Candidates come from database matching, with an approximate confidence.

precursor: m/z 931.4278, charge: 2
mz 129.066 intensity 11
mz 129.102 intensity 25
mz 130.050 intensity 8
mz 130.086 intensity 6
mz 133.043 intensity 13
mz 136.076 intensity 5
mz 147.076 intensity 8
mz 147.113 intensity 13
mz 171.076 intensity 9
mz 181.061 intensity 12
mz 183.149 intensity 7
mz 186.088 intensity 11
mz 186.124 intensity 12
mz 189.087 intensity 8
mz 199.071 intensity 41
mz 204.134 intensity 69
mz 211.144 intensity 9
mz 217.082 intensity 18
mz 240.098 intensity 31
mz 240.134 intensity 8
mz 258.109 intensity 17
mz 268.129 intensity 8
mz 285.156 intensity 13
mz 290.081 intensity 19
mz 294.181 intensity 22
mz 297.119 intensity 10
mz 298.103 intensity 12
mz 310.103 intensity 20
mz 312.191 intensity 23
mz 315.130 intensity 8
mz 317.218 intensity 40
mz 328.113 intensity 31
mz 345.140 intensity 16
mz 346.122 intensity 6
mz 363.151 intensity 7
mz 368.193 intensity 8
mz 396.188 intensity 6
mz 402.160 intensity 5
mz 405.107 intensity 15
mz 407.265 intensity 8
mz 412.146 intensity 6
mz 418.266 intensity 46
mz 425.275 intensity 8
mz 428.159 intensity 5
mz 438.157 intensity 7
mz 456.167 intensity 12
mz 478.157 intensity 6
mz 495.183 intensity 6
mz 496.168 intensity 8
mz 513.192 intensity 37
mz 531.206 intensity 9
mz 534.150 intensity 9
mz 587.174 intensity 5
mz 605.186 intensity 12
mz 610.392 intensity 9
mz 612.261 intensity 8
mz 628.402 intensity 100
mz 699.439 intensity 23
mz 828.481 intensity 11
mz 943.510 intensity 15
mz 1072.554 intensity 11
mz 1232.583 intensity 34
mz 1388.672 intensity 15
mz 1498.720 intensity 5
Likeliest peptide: ESEQGVC[+57.0215]EDEAPLTLGK (prob. 99%)
Mods: carbamidomethylation on C7; Formula: C76H124N20O32S; Error: -0.0 ppm; Share of listed intensity explained: 82%; Backbone bonds with an ion: 14 of 16; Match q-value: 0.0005; Measured neutral mass: 1860.841 Da; Order taken from the database: E1-S2, P12-L13
Ion assignments: y1-H2O+ (129.102), y1-NH3+ (130.086), immonium C(cam) (133.043), y1+ (147.113), PL-CO internal (183.149), QG internal (186.088), y2-H2O+ (186.124), a2+ (189.087), b2-H2O+ (199.071), y2+ (204.134), PL internal (211.144), b2+ (217.082), EQ-H2O internal (240.098), EQ internal (258.109), QGV internal (285.156), C[+57.0215]E internal (290.081), PLT-H2O internal (294.181), EQG-H2O internal (297.119), PLT internal (312.191), EQG internal (315.130), y3+ (317.218), b3-H2O+ (328.113), SEQ internal (345.140), b3+ (346.122), SEQG internal (402.160), C[+57.0215]ED internal (405.107), y4+ (418.266), PLTL internal (425.275), b4-H2O+ (456.167), b5-H2O+ (513.192), b5+ (531.206), C[+57.0215]EDE internal (534.150), y6-H2O+ (610.392), b6-H2O+ (612.261), y6+ (628.402), y7+ (699.439), y8+ (828.481), y9+ (943.510), y10+ (1072.554), y11+ (1232.583), y13+ (1388.672), y14-H2O+ (1498.720)

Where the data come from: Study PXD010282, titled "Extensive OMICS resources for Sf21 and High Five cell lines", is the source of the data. The study's record names Spodoptera frugiperda and Trichoplusia ni. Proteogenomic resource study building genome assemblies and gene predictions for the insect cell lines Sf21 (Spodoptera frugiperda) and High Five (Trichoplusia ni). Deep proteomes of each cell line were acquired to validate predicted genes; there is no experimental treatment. Protease for the digest: trypsin. Peaks come from MaxQuant's processed lists, in which most multiply charged fragments are given as 1+.